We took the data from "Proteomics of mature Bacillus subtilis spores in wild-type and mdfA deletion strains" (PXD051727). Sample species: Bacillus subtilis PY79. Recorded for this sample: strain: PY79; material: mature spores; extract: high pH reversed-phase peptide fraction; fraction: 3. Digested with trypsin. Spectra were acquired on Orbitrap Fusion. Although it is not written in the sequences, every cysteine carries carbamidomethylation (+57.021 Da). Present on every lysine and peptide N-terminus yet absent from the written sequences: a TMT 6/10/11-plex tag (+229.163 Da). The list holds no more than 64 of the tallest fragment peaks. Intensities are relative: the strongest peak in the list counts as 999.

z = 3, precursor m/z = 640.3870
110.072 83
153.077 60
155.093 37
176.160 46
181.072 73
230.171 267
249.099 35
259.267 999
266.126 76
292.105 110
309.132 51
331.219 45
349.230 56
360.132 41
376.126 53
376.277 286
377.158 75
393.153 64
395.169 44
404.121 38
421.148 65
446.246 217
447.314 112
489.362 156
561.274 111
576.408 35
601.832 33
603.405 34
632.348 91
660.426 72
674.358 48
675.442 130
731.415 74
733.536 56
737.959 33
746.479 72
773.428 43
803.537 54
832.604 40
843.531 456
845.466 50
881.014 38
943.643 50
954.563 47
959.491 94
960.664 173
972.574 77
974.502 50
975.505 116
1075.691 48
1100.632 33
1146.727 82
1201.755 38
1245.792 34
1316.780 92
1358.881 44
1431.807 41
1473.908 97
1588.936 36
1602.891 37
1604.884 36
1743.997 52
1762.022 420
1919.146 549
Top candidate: TN[Deamidated]DLVADQVKK
Match probability: 0.99
Modified residues: deamidation on N2
Formula: C76[13C]12H150N17[15N]3O26
Intensity explained: 34%
Bond coverage: 10 of 10
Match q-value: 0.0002
Source protein: Triosephosphate isomerase (tpiA, P27876)
Residues: 139-149
Organism: Bacillus subtilis
Neutral mass: 1918.139 Da
Peak identities:
110.072 83 ?
153.077 60 ?
155.093 37 ?
176.160 46 ?
181.072 73 ?
230.171 267 intact tag
249.099 35 ?
259.267 999 ?
266.126 76 ?
292.105 110 ?
309.132 51 ?
331.219 45 b1
349.230 56 ?
360.132 41 ?
376.126 53 ?
376.277 286 y1
377.158 75 ?
393.153 64 ?
395.169 44 ?
404.121 38 ?
421.148 65 ?
446.246 217 b2
447.314 112 ?
489.362 156 ?
561.274 111 b3
576.408 35 ?
601.832 33 ?
603.405 34 ?
632.348 91 ?
660.426 72 ?
674.358 48 b4
675.442 130 ?
731.415 74 ?
733.536 56 y2
737.959 33 ?
746.479 72 ?
773.428 43 b5
803.537 54 ?
832.604 40 y3
843.531 456 ?
845.466 50 ?
881.014 38 ?
943.643 50 y4-NH3
954.563 47 ?
959.491 94 b7
960.664 173 y4
972.574 77 ?
974.502 50 ?
975.505 116 ?
1075.691 48 y5
1100.632 33 ?
1146.727 82 y6
1201.755 38 ?
1245.792 34 y7
1316.780 92 ?
1358.881 44 y8
1431.807 41 ?
1473.908 97 y9
1588.936 36 y10
1602.891 37 ?
1604.884 36 ?
1743.997 52 ?
1762.022 420 ?
1919.146 549 prec